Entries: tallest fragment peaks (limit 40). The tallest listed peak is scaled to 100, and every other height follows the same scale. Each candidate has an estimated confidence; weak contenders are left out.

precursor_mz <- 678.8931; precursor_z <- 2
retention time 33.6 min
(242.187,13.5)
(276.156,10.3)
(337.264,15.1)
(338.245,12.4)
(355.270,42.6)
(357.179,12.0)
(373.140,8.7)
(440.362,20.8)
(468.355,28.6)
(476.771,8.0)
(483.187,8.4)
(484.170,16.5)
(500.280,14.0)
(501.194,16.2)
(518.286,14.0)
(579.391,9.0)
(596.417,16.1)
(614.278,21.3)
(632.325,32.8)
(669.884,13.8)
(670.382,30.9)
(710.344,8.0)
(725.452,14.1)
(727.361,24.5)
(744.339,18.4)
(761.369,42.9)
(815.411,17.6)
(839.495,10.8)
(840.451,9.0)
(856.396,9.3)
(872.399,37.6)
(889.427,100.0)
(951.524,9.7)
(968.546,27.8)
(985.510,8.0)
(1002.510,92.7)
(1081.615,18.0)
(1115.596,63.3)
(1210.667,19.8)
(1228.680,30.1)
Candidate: KLLIQENELEK, 0.99
PTMs: none
Monoisotopic mass: 1355.7660 Da
Precursor mass error: +4.1 ppm
Matched intensity: 82%
Cleavages seen: 10 of 10
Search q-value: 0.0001
Precursor neutral mass: 1355.772 Da
Residues the ladder does not order: none
Matched peaks: 242.187 b2; 276.156 y2; 337.264 b3-18; 338.245 b3-17; 355.270 b3; 357.179 int. NEL; 440.362 a4; 468.355 b4; 501.194 int. QENE; 518.286 y4; 579.391 b5-17; 596.417 b5; 632.325 y5; 669.884 precursor-18(2+); 670.382 precursor-17(2+); 725.452 b6; 744.339 y6-17; 761.369 y6; 839.495 b7; 872.399 y7-17; 889.427 y7; 951.524 b8-17; 968.546 b8; 1002.510 y8; 1115.596 y9; 1210.667 b10; 1228.680 y10

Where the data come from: This one is from Adineta vaga. Enzyme: trypsin. Measured on timsTOF Pro.